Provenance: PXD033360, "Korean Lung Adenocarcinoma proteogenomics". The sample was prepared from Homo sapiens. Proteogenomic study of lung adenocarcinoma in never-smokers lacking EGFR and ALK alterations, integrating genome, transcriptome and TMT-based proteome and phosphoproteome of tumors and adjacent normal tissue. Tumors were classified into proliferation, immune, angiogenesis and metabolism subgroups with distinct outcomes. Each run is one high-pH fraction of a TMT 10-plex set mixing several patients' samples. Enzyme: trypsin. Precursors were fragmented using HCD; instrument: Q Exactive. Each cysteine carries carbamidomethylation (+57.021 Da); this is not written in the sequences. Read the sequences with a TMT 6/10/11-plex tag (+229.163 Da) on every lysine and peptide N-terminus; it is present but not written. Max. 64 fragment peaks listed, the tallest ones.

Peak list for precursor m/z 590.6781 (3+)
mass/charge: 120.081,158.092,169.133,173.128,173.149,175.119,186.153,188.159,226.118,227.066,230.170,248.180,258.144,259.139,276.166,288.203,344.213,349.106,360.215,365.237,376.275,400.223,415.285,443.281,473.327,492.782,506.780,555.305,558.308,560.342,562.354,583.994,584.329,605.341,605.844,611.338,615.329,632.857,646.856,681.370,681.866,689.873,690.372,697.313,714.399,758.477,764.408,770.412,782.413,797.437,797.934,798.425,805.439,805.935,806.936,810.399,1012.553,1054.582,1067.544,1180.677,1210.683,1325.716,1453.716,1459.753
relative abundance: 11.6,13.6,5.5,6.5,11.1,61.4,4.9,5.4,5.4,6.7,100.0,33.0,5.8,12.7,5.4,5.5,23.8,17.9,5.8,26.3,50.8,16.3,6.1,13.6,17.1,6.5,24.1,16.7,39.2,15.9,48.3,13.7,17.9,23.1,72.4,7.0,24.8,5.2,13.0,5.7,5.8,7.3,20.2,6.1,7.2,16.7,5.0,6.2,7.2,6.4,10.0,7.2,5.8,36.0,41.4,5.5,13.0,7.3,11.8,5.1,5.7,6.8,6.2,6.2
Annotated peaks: F immonium (120.081); whole tag (230.170); y1 (376.275); b4^2 (400.223); b6^2 (506.780); b7^2 (555.305); y2 (562.354); y4 (758.477); b4-NH3 (782.413); b6 (1012.553)
Proposed peptide: HRFEVNPVWK
Assignment confidence: firm
Elemental formula: C78[13C]8H130N20[15N]2O18
Calculated monoisotopic mass: 1769.0143 Da
Error: -1.0 ppm
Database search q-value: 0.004
Protein match: CTP synthase 1 (CTPS1, P17812)
Residues: 480-489
Species: Homo sapiens
Order not shown by the fragments: H1-E4, V5-N6